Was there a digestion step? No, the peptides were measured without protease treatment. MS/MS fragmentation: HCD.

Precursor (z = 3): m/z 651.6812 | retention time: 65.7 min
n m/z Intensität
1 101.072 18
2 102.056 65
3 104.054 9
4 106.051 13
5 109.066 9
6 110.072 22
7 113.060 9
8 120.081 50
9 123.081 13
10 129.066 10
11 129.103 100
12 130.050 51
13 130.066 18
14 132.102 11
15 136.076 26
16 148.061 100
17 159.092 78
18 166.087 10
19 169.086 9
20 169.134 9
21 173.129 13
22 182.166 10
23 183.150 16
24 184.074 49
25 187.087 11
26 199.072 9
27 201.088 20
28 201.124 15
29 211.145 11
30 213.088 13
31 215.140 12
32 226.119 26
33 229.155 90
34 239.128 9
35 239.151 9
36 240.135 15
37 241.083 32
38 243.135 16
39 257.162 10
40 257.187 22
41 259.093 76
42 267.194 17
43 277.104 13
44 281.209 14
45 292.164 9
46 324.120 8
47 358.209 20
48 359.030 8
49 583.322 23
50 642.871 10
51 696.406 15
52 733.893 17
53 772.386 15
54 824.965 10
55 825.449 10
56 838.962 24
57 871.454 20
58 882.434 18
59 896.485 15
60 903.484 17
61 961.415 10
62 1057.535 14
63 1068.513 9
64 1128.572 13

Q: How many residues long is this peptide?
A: The peptide is 16 residues long.

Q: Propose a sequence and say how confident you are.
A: KQTPQLEAWVREPLEE
Estimated confidence: 0.99
Next best: -

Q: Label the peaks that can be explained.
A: [(101.072, "immonium Q"), (102.056, "immonium E"), (130.050, "y1-H2O"), (148.061, "y1"), (159.092, "immonium W"), (239.151, "b2-H2O"), (240.135, "b2-NH3"), (257.162, "b2"), (259.093, "y2-H2O"), (277.104, "y2"), (292.164, "b5++"), (358.209, "b3"), (583.322, "b5"), (696.406, "b6"), (733.893, "b12++"), (772.386, "y6"), (825.449, "b7"), (838.962, "b14++"), (871.454, "y7"), (896.485, "b8"), (903.484, "b15++"), (1057.535, "y8"), (1128.572, "y9")]

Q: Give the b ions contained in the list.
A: b2, b3, b5, b6, b7, b8, b12, b14 and b15.

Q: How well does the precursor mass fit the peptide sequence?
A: Expected m/z 651.6741; deviation +11.0 ppm.